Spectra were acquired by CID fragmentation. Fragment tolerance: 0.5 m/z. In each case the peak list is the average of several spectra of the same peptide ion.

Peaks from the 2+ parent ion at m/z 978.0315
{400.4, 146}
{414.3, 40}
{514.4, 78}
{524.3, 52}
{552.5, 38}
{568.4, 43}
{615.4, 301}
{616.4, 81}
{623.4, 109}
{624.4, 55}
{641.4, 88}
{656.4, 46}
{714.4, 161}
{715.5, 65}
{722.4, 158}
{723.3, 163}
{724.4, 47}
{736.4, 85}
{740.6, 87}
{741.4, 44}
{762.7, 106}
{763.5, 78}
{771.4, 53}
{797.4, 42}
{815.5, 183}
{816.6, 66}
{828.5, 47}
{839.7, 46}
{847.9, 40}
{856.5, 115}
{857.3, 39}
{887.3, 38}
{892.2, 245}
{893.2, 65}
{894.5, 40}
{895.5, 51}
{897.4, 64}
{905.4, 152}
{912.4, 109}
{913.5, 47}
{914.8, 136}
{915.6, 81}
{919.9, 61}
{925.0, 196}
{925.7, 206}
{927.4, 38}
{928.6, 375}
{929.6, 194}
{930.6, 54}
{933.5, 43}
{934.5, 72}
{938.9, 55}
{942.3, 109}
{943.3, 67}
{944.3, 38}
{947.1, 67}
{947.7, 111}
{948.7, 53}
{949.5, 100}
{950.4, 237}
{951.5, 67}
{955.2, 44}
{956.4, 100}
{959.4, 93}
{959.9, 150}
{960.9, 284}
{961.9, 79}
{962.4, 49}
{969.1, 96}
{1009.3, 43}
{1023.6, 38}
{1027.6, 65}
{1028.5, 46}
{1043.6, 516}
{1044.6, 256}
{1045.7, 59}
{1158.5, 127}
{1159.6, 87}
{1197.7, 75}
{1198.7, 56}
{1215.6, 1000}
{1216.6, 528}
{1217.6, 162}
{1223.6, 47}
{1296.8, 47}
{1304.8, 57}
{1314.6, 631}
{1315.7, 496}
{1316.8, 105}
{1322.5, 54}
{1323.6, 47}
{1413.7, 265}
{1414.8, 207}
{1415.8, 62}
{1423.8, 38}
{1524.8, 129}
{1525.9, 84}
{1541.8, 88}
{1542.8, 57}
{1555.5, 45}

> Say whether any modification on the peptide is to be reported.
No modification to report.

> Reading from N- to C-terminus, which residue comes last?
That is arginine (R).

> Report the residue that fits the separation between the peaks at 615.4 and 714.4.
Between the peaks lies a gap of 99.0, matching valine (V), for which the residue mass is 99.1.

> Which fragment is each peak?
1215.6 (y11); 1314.6 (y12); 1216.6 (y11 13C); 1043.6 (y9); 1315.7 (y12 13C); 928.6 (y8); 615.4 (y5); 1413.7 (y13); 1044.6 (y9 13C); 892.2 (y17^2+); 1414.8 (y13 13C); 929.6 (y8 13C); 815.5 (y7); 714.4 (y6); 722.4 (b8-18); 400.4 (y3); 1524.8 (y14-17); 1158.5 (y10); 856.5 (y16^2+); 623.4 (b7-18); 912.4 (b10); 969.1 (precursor-18^2+); 641.4 (b7); 1541.8 (y14); 1159.6 (y10 13C); 1525.9 (y14-17 13C); 616.4 (y5 13C); 1197.7 (y11-18); 816.6 (y7 13C); 1027.6 (b11); 715.5 (y6 13C); 1542.8 (y14 13C); 771.4 (y14^2+); 524.3 (b6-18); 895.5 (b10-17); 1223.6 (b13-18); 913.5 (b10 13C); 1296.8 (y12-18); 1028.5 (b11 13C); 894.5 (b10-18); 414.3 (b5); 1423.8 (b15-18)

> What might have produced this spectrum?
ATAGIQVVGDDLTVTNPKR [secure, 99%]

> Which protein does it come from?
Alpha-enolase (Eno1, P04764), residues 309 to 327.

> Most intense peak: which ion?
The peak at m/z 1215.6 is y11: the last 11 residues (GDDLTVTNPKR), charge 1+.

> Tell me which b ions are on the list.
b5, b7, b10 and b11.